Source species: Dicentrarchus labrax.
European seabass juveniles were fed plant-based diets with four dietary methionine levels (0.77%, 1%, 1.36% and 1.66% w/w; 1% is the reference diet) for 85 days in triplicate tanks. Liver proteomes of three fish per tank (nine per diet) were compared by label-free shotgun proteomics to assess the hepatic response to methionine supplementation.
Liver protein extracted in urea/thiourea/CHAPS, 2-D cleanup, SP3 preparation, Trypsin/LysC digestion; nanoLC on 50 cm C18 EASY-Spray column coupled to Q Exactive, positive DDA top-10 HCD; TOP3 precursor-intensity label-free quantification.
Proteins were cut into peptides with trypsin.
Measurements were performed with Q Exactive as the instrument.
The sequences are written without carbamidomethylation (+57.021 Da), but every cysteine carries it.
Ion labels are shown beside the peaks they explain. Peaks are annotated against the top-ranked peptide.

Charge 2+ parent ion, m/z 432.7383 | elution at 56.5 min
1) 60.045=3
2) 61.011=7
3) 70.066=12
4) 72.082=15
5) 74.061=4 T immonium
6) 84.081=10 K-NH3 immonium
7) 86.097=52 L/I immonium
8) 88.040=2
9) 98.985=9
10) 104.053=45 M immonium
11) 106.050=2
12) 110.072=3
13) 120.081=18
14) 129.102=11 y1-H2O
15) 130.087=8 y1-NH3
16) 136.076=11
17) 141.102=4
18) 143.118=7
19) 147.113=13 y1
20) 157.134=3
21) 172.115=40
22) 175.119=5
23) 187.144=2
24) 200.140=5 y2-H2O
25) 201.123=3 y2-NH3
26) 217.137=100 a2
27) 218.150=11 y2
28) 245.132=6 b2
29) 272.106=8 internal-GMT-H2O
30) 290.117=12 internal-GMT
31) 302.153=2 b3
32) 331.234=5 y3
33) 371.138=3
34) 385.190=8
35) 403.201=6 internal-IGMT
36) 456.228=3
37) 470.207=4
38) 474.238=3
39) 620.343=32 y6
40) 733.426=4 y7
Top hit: MIGMTLAK (confident, 99%)
Molecular formula: C37H69N9O10S2
Monoisotopic mass: 863.4609 Da
Precursor error: +1.3 ppm
Share of listed intensity explained: 67%
Bonds covered: 6 of 7
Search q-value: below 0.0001
From protein: Enoyl CoA hydratase domain containing 2 (echdc2, A0A8P4K714)
Residues whose order the peaks leave open: M4-T5